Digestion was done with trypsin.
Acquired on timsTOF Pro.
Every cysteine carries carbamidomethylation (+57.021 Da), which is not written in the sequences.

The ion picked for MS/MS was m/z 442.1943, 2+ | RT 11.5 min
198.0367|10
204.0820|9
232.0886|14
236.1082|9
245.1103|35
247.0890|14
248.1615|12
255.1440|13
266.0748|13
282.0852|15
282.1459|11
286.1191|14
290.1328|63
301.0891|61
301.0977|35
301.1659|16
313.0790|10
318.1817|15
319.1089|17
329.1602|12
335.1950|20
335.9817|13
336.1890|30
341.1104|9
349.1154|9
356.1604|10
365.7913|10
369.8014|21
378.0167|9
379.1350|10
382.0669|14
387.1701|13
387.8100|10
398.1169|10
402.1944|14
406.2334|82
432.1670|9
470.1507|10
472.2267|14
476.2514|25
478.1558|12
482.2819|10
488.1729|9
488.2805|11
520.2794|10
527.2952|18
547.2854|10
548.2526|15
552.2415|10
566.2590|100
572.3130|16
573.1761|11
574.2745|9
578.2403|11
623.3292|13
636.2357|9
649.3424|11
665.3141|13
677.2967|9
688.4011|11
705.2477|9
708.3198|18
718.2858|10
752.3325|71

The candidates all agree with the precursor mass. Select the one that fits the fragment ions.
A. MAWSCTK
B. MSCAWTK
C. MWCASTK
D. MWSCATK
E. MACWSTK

C

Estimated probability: 98%
Matched peaks: y2 = 248.1615, a2 = 290.1328, int CAS-H2O = 301.0977, int CAS = 319.1089, y3 = 335.1950, y4 = 406.2334, b3 = 478.1558, y5-H2O = 548.2526, y5 = 566.2590, b5 = 636.2357, y6 = 752.3325